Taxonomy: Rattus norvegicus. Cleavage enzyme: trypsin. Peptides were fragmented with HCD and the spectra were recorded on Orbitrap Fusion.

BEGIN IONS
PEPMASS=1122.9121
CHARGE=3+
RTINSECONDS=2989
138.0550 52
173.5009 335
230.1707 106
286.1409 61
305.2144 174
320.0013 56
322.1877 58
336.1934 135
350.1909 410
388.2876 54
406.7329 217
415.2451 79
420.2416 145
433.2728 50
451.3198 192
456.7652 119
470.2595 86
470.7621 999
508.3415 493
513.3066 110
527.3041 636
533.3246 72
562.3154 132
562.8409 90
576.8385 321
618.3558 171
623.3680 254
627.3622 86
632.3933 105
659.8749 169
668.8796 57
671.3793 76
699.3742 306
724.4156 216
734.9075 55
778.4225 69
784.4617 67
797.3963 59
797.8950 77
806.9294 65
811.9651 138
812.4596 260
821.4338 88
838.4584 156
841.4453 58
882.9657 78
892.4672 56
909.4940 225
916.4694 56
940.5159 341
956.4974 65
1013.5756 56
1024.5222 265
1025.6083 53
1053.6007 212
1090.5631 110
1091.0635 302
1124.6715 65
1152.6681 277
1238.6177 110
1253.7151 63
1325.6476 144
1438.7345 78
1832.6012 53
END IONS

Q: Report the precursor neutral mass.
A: Applying (m/z − 1.00728) × 3 yields 3365.714 Da.

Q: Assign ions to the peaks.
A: 451.3198 y1 +K(tmtpro); 508.3415 y2 +G; 623.3680 y3 +D; 724.4156 y4 +T; 838.4584 y5 +N; 909.4940 y6 +A; 1024.5222 y7 +D; 1238.6177 y9 +DV; 1325.6476 y10 +S; 1438.7345 y11 +L; 433.2728 b1 +(tmtpro)-Q; 562.3154 b2 +E; 699.3742 b3 +H; 350.1909 b3(2+); 812.4596 b4 +L; 406.7329 b4(2+); 940.5159 b5 +Q; 470.7621 b5(2+); 1053.6007 b6 +L; 527.3041 b6(2+); 1152.6681 b7 +V; 576.8385 b7(2+); 1253.7151 b8 +T; 627.3622 b8(2+); 734.9075 b10(2+) +TN; 778.4225 b11(2+) +S; 806.9294 b12(2+) +G; 821.4338 y5-NH3; 892.4672 y6-NH3; 618.3558 b8-H2O(2+); 668.8796 b9-H2O(2+); 841.4453 b13-H2O(2+); 956.4974 b15-NH3(2+); 671.3793 a3; 784.4617 a4; 1025.6083 a6; 1124.6715 a7; 286.1409 int(VDA); 305.2144 whole tag

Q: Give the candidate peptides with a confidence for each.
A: {"(tmtpro)-QEHLQLVTTNSGSTQLSDVDANTDGK(tmtpro)": 0.99}

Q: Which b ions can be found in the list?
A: b1, b2, b3, b4, b5, b6, b7, b8, b10, b11 and b12.

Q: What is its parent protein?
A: TP53-binding protein 1 (Tp53bp1, F1M842), residues 195 to 220.